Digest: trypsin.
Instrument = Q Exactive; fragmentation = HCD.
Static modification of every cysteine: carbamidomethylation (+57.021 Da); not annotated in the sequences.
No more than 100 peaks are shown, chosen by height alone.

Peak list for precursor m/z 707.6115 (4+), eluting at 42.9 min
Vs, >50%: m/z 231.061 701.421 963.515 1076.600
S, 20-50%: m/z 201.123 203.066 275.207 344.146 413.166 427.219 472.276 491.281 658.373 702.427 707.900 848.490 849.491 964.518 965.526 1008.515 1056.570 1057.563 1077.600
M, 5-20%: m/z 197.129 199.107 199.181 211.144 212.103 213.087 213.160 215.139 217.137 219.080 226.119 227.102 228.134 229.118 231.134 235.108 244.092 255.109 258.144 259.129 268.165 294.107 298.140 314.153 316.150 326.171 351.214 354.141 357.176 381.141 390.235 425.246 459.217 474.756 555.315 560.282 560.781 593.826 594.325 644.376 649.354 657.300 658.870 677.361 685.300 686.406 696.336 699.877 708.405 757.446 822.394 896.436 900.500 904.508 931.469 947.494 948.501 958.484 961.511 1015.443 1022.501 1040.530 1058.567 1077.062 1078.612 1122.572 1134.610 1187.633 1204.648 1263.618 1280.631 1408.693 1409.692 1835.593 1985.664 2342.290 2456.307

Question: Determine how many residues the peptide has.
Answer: Number of residues: 25.

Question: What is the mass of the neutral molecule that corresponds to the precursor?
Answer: Taking the proton mass 1.00728 off the m/z and then multiplying by 4 gives 2826.417 Da.

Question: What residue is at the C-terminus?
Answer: Lysine (K).

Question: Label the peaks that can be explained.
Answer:
  197.129 IT-18 internal
  201.123 LS internal
  203.066 a2
  211.144 PI internal
  215.139 IT internal
  219.080 SM internal
  228.134 IN internal
  229.118 DL internal
  231.061 b2
  275.207 y2
  316.150 a3
  344.146 b3
  351.214 y6^2
  354.141 SEH internal
  357.176 QID internal
  390.235 y3
  413.166 b4-18
  427.219 PITD internal
  491.281 y4
  555.315 PITDK internal
  593.826 y10-18^2
  594.325 y10-18^2 isotope
  657.300 b6-18
  701.421 y6
  702.427 y6 isotope
  848.490 y7
  849.491 y7 isotope
  900.500 y16^2
  963.515 y8
  964.518 y8 isotope
  965.526 y8 2nd isotope
  1076.600 y9
  1077.062 y19^2
  1077.600 y9 isotope
  1078.612 y9 2nd isotope
  1187.633 y10-17
  1204.648 y10

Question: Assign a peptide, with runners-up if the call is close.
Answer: DDLSMLSEHPIINGTQIDFPITDKK
Probability correct: 99%
Other possibilities: nothing close